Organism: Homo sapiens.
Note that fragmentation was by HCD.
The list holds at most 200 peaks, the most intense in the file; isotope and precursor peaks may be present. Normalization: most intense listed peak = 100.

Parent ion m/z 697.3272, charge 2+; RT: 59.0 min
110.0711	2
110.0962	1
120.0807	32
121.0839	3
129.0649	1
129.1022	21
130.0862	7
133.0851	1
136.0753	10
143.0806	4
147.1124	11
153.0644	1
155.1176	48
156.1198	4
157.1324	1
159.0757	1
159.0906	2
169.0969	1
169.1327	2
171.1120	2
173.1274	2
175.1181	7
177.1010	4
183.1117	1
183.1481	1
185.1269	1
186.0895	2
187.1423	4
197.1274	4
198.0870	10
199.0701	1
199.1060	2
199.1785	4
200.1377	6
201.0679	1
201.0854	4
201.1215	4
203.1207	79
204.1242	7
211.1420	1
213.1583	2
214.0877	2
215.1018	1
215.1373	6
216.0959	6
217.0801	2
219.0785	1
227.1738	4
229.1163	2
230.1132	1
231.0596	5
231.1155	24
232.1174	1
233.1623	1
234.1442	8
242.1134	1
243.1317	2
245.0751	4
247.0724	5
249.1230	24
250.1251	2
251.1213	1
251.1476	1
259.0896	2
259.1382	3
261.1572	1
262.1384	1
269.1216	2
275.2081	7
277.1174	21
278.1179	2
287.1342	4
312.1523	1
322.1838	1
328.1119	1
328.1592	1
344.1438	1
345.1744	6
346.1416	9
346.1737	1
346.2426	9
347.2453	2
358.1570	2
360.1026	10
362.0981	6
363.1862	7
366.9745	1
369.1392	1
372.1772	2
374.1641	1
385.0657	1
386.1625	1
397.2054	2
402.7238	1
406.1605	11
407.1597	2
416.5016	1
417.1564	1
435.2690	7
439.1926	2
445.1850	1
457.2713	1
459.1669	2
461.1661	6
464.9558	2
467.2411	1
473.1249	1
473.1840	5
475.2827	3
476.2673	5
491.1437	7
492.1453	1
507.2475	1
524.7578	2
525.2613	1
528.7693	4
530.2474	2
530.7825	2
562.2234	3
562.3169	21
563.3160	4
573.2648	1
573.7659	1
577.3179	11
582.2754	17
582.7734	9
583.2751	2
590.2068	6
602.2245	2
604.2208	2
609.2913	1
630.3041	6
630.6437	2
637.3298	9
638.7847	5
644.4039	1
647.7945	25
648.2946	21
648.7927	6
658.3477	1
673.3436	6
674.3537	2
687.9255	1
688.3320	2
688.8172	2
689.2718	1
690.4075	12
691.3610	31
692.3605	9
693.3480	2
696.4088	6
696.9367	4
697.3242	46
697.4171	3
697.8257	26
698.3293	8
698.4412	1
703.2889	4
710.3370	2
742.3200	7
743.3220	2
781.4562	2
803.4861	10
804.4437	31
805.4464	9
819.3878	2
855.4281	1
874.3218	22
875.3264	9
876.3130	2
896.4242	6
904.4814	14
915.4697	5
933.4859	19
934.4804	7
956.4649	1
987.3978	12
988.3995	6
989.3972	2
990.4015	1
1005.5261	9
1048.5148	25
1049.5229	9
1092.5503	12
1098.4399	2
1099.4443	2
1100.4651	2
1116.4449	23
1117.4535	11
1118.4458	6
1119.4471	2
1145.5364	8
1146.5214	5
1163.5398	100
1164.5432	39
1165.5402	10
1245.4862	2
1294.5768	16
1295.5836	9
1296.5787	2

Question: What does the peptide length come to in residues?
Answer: It contains 12 residues.

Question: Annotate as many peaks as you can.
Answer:
y1: 147.1124
y2: 275.2081
y3: 346.2426
y4: 475.2827
y5: 562.3169
y6: 691.3610
y7: 804.4437
y7^2: 402.7238
y8: 933.4859
y8^2: 467.2411
y9: 1048.5148
y9^2: 524.7578
y10: 1163.5398
y10^2: 582.2754
y11: 1294.5768
y11^2: 647.7945
b2: 231.1155
b3: 346.1416
b4: 461.1661
b5: 590.2068
b6: 703.2889
y1-18: 129.1022
y1-17: 130.0862
y4-18: 457.2713
y6-18: 673.3436
y8-18: 915.4697
y10-18: 1145.5364
y10-17: 1146.5214
y10-18^2: 573.2648
y11-18^2: 638.7847
a2: 203.1207
p-17^2: 688.8172
p^2: 697.3242
internal ES-18: 199.0701
internal AK: 200.1377
internal EA: 201.0854
internal EI-28: 215.1373
internal ES: 217.0801
internal MD-28: 219.0785
internal DD: 231.0596
internal EI: 243.1317
internal DE: 245.0751
internal MD: 247.0724
internal DEI: 358.1570
internal DDE: 360.1026
internal MDD: 362.0981
internal EIE: 372.1772
internal DDEI: 473.1840
internal MDDE: 491.1437
a2 13C: 204.1242
b2 13C: 232.1174
y3 13C: 347.2453
internal MDDE 13C: 492.1453
y9^2 13C: 525.2613
y5 13C: 563.3160
y10-18^2 13C: 573.7659
y10^2 13C: 582.7734
y10^2 13C2: 583.2751
y11^2 13C: 648.2946
y11^2 13C2: 648.7927
y6 13C: 692.3605
p^2 13C: 697.8257
p^2 13C2: 698.3293
y7 13C: 805.4464
y9 13C: 1049.5229
y10 13C: 1164.5432
y10 13C2: 1165.5402
y11 13C: 1295.5836
y11 13C2: 1296.5787

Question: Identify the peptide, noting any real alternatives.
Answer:
1) VMDDEIESEAKK (99%)

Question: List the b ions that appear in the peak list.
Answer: b2, b3, b4, b5 and b6.